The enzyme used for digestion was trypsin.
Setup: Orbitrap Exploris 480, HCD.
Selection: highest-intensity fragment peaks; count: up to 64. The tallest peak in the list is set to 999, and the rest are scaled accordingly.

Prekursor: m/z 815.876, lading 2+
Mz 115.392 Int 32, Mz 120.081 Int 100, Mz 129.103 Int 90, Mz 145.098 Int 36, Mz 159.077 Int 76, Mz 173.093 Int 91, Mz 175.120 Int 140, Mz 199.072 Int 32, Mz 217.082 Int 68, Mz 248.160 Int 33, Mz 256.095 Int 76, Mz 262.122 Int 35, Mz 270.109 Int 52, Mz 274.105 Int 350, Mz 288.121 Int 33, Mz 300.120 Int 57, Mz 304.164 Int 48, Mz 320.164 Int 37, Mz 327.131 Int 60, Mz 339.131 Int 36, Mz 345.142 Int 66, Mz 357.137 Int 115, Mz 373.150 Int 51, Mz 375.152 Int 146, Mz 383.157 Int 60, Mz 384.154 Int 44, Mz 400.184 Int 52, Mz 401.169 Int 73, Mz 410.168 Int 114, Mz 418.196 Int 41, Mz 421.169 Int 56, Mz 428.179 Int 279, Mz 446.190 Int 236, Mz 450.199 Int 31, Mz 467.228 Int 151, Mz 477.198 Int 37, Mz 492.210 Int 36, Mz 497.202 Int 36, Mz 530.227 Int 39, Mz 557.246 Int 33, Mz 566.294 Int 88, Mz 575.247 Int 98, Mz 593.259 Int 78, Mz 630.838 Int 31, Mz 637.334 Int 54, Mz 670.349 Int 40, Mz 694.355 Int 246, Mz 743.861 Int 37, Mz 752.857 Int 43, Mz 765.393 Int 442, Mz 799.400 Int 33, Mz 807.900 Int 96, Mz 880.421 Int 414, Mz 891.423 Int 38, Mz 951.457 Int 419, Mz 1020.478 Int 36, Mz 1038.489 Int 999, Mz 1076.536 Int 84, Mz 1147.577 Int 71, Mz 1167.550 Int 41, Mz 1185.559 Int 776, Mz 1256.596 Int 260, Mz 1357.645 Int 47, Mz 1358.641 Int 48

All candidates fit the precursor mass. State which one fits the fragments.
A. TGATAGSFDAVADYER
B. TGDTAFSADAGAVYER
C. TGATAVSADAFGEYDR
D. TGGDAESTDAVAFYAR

Option: B; peptide: TGDTAFSADAGAVYER. Number of matched b and y ions: 4 for A, 18 for B, 2 for C and 2 for D.

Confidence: very strong
Peaks accounted for: 120.081 [F immonium]; 145.098 [int. TA-CO]; 159.077 [b2]; 173.093 [int. TA]; 175.120 [y1]; 199.072 [int. DT-H2O]; 217.082 [int. DT]; 256.095 [b3-H2O]; 270.109 [int. DTA-H2O]; 274.105 [b3]; 288.121 [int. DTA]; 304.164 [y2]; 320.164 [int. TAF]; 345.142 [int. GDTA]; 375.152 [b4]; 418.196 [a5]; 428.179 [b5-H2O]; 446.190 [b5]; 450.199 [y3-NH3]; 467.228 [y3]; 566.294 [y4]; 575.247 [b6-H2O]; 593.259 [b6]; 637.334 [y5]; 694.355 [y6]; 765.393 [y7]; 880.421 [y8]; 951.457 [y9]; 1020.478 [y10-H2O]; 1038.489 [y10]; 1167.550 [y11-H2O]; 1185.559 [y11]; 1256.596 [y12]; 1357.645 [y13]; 1358.641 [y13 isotope]